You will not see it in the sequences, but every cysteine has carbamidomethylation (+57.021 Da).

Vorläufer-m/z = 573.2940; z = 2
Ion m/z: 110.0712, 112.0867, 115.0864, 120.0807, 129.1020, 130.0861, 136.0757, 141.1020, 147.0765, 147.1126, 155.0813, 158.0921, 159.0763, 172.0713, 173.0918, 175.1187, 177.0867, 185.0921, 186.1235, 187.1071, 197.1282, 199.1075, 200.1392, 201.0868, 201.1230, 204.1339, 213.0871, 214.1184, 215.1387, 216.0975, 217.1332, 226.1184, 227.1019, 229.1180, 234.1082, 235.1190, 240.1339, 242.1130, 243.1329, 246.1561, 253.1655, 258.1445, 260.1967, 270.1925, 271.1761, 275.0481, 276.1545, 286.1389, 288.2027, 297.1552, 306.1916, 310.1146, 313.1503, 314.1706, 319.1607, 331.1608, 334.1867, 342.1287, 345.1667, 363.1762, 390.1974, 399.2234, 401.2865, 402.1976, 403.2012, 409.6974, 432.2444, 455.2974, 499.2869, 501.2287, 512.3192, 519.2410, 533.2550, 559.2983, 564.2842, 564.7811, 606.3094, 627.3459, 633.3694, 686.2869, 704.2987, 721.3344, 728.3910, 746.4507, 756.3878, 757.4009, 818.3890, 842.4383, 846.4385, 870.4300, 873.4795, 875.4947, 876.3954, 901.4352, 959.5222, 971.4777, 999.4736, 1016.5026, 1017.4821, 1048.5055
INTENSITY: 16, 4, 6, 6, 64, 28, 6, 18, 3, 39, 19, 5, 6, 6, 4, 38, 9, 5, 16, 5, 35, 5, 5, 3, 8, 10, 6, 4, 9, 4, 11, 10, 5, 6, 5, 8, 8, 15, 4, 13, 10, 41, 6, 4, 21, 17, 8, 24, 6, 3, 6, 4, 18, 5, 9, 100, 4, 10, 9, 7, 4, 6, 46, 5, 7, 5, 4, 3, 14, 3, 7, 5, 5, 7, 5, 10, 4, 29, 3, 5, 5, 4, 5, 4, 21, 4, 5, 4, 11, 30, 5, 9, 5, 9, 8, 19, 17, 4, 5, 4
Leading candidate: LRLEDENEK (0.99)
Mods: none
Calculated monoisotopic mass: 1144.5724 Da
Backbone bonds with an ion: 6 of 8
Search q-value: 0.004
Protein: Adenylate cyclase type 1 (ADCY1, P19754)
Protein's organism: Bos taurus
Neutral mass: 1144.573 Da
Residues whose order the peaks leave open: L1-R2, L3-E4
Matched peaks: y1 = 147.1126, y2 = 276.1545, y3 = 390.1974, y4 = 519.2410, y7 = 876.3954, b2 = 270.1925, b4 = 512.3192, b5 = 627.3459, b6 = 756.3878, b7 = 870.4300, b8 = 999.4736, y1-H2O = 129.1020, y1-NH3 = 130.0861, y2-H2O = 258.1445, y4-H2O = 501.2287, b2-NH3 = 253.1655, a6 = 728.3910, a7 = 842.4383, a8 = 971.4777, parent-H2O(2+) = 564.2842, parent-NH3(2+) = 564.7811, Imm-R-NH3 = 112.0867

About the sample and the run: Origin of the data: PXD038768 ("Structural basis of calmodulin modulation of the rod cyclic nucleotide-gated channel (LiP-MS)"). Material from Bos taurus was analysed. Limited proteolysis coupled to mass spectrometry (LiP-MS) was used to map structural changes in the rod cyclic nucleotide-gated channel when it binds calmodulin, directly in native bovine rod outer segment membranes. Membrane suspensions were incubated with increasing amounts of calmodulin (0-3 ug) and briefly digested with proteinase K (LiP), or mock-treated with water as trypsin-only controls, in quadruplicates. Digestion of the proteins employed trypsin. Instrument: Orbitrap Exploris 480, HCD.